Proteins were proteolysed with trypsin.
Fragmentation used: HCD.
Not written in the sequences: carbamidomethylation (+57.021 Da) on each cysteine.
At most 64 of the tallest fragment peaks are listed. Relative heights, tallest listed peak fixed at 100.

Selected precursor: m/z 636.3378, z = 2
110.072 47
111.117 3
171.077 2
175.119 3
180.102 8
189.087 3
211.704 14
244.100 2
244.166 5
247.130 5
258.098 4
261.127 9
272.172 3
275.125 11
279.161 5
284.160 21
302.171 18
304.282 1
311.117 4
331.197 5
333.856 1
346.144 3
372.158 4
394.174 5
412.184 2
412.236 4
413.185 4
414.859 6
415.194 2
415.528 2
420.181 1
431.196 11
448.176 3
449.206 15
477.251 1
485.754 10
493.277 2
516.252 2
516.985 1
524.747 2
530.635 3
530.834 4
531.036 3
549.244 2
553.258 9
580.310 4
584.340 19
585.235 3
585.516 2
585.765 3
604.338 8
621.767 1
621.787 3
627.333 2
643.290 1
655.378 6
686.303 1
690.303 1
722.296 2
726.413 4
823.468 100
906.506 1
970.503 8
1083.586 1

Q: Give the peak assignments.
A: [(171.077, "b2-H2O+"), (189.087, "b2+"), (244.166, "y2+"), (261.127, "int(LM[+15.9949])"), (284.160, "b3-H2O+"), (302.171, "b3+"), (331.197, "y3+"), (412.236, "y9++"), (431.196, "b4-H2O+"), (449.206, "b4+"), (485.754, "y10++"), (493.277, "int(PAAPGV)"), (584.340, "y6+"), (604.338, "p-CH4SO++"), (627.333, "p-H2O++"), (655.378, "y7+"), (726.413, "y8+"), (823.468, "y9+"), (906.506, "y10-CH4SO+"), (970.503, "y10+"), (1083.586, "y11+")]

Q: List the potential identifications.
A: STLM[+15.9949]PAAPGVSPK
Probability correct: 0.99

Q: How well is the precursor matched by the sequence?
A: Expected m/z 636.3368; deviation +1.5 ppm.

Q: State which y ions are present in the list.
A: y2, y3, y6, y7, y8, y9, y10 and y11.

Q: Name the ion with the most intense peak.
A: m/z 823.468, ion y9+, the last 9 residues (PAAPGVSPK), charge 1+.

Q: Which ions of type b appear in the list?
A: b2, b3 and b4.